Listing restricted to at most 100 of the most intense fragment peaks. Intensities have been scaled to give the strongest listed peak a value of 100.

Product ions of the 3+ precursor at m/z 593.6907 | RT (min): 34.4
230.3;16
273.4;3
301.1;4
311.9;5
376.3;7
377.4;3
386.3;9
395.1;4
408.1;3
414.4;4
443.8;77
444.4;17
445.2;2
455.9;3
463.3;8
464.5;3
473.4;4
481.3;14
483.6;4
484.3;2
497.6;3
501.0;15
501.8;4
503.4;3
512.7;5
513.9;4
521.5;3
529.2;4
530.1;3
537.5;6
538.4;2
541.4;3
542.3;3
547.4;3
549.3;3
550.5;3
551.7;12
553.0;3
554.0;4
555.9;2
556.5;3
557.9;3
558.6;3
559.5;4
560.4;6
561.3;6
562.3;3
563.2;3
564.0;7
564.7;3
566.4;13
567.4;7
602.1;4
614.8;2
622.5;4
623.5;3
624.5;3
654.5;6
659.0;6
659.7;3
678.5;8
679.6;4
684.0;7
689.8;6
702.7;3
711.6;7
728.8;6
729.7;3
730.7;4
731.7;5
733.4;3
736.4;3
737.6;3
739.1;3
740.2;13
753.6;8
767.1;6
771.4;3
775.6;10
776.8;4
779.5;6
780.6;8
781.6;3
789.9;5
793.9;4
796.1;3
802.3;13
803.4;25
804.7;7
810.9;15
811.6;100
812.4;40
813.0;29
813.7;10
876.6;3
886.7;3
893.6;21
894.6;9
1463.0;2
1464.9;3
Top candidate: [+229.1629]-AIK[+229.1629]DNTTNSK[+229.1629]
Confidence: 0.99
Not ruled out: none close
Modifications: a TMT 6/10/11-plex tag on the N-terminus, a TMT 6/10/11-plex tag on K3 and a TMT 6/10/11-plex tag on K10
Chemical formula: C68[13C]12H138N17[15N]3O24
Precursor error: -0.2 ppm
Bonds covered: 8 of 9
Measured neutral mass: 1778.050 Da
Order not fixed by the main ion series: T7-N8
Matched peaks: 376.3: y1 +K[+229.1629], 463.3: y2 +S, 678.5: y4 +TN, 779.5: y5 +T, 893.6: y6 +N, 740.2: y9++ +IK[+229.1629]D, 301.1: b1 +[+229.1629]-A, 414.4: b2 +I, 771.4: b3 +K[+229.1629], 886.7: b4 +D, 443.8: b4++, 501.0: b5++ +N, 551.7: b6++ +T, 659.0: b8++ +TN, 753.6: b3-H2O, 386.3: a2 or b3++, 377.4: y1 isotope, 464.5: y2 isotope, 679.6: y4 isotope, 894.6: y6 isotope

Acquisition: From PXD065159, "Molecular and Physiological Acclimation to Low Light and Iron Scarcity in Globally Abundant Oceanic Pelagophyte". This sample is of Pelagomonas calceolata origin. Sample conditions: strain: CCMP1756; material: cells; medium: Aquil synthetic seawater; mixed conditions: iron replete, deplete and resupply at high and low light, day and night, plus pooled reference; fraction: 4. Proteolysis: trypsin. Precursors were fragmented using CID; instrument: LTQ Orbitrap Velos. Fragments were measured at unit resolution, so match them within 0.5 m/z.